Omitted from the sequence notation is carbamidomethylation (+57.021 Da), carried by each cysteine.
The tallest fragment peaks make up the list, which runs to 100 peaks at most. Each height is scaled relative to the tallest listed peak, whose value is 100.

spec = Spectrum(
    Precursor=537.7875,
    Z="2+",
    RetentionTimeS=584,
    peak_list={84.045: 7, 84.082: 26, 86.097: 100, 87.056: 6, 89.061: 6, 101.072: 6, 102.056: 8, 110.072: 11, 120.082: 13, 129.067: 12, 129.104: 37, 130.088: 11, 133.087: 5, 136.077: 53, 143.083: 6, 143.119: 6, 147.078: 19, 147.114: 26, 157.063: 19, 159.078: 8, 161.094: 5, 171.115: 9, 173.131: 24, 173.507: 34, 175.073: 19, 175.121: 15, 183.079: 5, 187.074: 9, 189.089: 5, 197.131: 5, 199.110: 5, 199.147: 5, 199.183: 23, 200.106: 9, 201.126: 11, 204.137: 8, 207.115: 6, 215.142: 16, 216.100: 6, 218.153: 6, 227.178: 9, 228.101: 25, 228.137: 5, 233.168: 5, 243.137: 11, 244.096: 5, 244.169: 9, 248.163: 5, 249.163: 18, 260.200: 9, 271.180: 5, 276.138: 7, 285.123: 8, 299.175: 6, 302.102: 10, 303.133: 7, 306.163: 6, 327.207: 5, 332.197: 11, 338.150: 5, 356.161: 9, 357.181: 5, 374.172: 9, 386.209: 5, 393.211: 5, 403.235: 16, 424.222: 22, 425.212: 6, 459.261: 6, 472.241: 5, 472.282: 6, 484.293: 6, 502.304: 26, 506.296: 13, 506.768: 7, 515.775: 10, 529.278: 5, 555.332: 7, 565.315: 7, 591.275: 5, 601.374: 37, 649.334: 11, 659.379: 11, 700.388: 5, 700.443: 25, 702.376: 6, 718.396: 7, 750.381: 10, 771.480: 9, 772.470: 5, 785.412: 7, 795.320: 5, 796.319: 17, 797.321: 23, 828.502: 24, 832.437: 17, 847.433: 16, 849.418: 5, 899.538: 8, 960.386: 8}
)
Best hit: LENYAHSLK - secure, 99%
Mods: none | Formula: C48H75N13O15 | Monoisotopic mass: 1073.5506 Da | Bonds covered: 6 of 8 | Protein match: Endoplasmic reticulum chaperone BiP (KAR2, P16474) | Position in protein: 585-593 | Protein's organism: Saccharomyces cerevisiae | Order not fixed by the main ion series: L1-E2, H6-S7
Fragment assignments:
84.045	immonium E-H2O
84.082	immonium K-NH3
86.097	immonium L/I
87.056	immonium N
102.056	immonium E
110.072	immonium H
129.104	y1-H2O
130.088	y1-NH3
136.077	immonium Y
147.114	y1
215.142	a2
243.137	b2
260.200	y2
356.161	b6-NH3++
357.181	b3
472.241	y8-H2O++
484.293	y4
529.278	prec-NH3++
555.332	y5
700.388	y6-H2O
718.396	y6
832.437	y7

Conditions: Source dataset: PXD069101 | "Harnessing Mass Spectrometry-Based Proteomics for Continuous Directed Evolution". organism=Saccharomyces cerevisiae. Yeast OrthoRep populations carrying the Arabidopsis methionine synthases AtMS1 or AtMS2 were continuously evolved under rising selenomethionine in methionine-free medium. Label-free untargeted proteomics compared evolved with unevolved (starter) populations of each enzyme to assess target enzyme abundance and host methionine metabolic adaptation. Recorded for this sample: method: nano C18 LC, Orbitrap Fusion DDA, label-free. Digestion protease: trypsin. Fragmentation = HCD.